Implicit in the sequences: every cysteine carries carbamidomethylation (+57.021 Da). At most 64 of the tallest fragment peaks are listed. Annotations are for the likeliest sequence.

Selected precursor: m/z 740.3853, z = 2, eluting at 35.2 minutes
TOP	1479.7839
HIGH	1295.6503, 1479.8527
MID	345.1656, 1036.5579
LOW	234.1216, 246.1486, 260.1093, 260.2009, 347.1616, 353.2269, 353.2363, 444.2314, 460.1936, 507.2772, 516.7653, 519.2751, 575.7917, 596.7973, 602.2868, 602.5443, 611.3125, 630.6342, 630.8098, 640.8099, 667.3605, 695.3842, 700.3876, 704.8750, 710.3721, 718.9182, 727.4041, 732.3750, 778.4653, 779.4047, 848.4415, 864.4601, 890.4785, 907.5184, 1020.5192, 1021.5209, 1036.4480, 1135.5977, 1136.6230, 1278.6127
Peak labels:
m/z 260.20: y2
m/z 778.47: y6
m/z 907.52: y7
m/z 1036.56: y8
m/z 1135.60: y9
m/z 1295.65: y10
m/z 704.88: y11²⁺
m/z 345.17: b3
m/z 444.23: b4
m/z 890.48: y7-NH3
m/z 1278.61: y10-NH3
m/z 602.29: b10-NH3²⁺
m/z 1479.78: p
m/z 519.28: TRFN internal
Candidate sequences: {"ALCVEETRFNIK": "99%"}
PTMs: only the fixed ones | Elemental formula: C64H106N18O20S | Bonds covered: 7 of 11 | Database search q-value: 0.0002 | Order not fixed by the main ion series: T7-N10, I11-K12

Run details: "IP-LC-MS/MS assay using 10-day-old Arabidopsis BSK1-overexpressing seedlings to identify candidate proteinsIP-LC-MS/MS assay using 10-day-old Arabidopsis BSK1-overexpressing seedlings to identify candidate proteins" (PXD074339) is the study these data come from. Taxon: Arabidopsis thaliana. The sample: material: seedlings; time: 10 days; extract: anti-GFP immunoprecipitation. The digest was prepared with trypsin. Run on timsTOF Pro, fragmented with CID.